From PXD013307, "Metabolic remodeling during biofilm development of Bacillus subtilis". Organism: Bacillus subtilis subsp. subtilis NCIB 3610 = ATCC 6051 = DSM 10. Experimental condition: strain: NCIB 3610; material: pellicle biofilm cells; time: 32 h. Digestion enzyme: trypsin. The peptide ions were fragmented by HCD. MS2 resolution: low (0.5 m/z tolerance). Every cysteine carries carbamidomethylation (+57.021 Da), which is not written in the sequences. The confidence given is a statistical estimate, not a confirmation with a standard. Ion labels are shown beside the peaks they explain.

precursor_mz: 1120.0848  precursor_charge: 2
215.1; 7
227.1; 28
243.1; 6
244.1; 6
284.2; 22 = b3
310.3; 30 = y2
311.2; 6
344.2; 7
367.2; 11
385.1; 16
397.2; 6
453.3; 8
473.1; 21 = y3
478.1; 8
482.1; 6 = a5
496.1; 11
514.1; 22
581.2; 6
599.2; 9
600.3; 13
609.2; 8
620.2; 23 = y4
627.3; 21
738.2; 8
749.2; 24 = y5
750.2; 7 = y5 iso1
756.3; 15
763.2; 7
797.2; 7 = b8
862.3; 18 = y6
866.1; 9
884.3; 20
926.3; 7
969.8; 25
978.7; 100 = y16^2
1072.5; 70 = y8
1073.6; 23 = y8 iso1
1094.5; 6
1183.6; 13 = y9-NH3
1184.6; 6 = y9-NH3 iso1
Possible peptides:
* LGIPEGTELEQPIIEFYYK - 99%
Modified residues: none
Error: +4.0 ppm
Share of listed intensity explained: 56%
Bond coverage: 8 of 18
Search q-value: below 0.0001
Taxon: Bacillus subtilis
Measured neutral mass: 2238.155 Da
Order not shown by the fragments: L1-I3, P4-E8, L9-Q11, P12-I13, Y18-K19